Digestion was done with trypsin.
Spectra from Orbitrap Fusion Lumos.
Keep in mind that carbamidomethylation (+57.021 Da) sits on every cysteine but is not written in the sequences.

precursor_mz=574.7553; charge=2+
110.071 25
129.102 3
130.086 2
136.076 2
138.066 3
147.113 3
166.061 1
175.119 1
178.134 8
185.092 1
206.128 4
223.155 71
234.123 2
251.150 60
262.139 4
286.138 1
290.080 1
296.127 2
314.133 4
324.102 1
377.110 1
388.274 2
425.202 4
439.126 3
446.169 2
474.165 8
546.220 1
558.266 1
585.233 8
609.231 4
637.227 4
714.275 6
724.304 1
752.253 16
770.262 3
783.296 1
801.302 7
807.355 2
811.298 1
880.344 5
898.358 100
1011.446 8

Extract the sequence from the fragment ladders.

The precursor is at m/z 574.7553, its charge is 2+, and its neutral mass is 1147.496 Da.

y ladder from the C-terminus, baseline water + proton = 19.018:
y1 147.113: +128.095 = K
y2 262.139: +115.026 = D
y3 425.202: +163.063 = Y
y4 585.233: +160.031 = C(+57.02)
y5 714.275: +129.042 = E
y6 801.302: +87.027 = S
y7 898.358: +97.056 = P
y8 1011.446: +113.088 = L/I
The whole peptide (MH+) lies 137.06 above the last y ion, matching H

Reading from the N-terminal end, the b series starts at a proton (1.007):
b2 251.150: +250.143 = a gap that fits H + L/I (order open)
b? 724.304: +473.154 = an open gap
Interval from the last b ion to the full peptide (MH+ less H2O): 406.19 = an open gap

The peptide HLPSECYDK is the match, with a theoretical mass of 1147.497 Da. These steps cannot tell L from I.

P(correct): 0.99
What each peak is: 110.071 = immonium H, 129.102 = y1-H2O, 130.086 = y1-NH3, 136.076 = immonium Y, 147.113 = y1, 185.092 = int PS, 223.155 = a2, 251.150 = b2, 262.139 = y2, 290.080 = int EC, 314.133 = int PSE, 324.102 = int CY, 377.110 = int SEC, 425.202 = y3, 439.126 = int CYD, 474.165 = int PSEC, 585.233 = y4, 637.227 = int PSECY, 714.275 = y5, 724.304 = b6, 752.253 = int PSECYD, 783.296 = y6-H2O, 801.302 = y6, 880.344 = y7-H2O, 898.358 = y7, 1011.446 = y8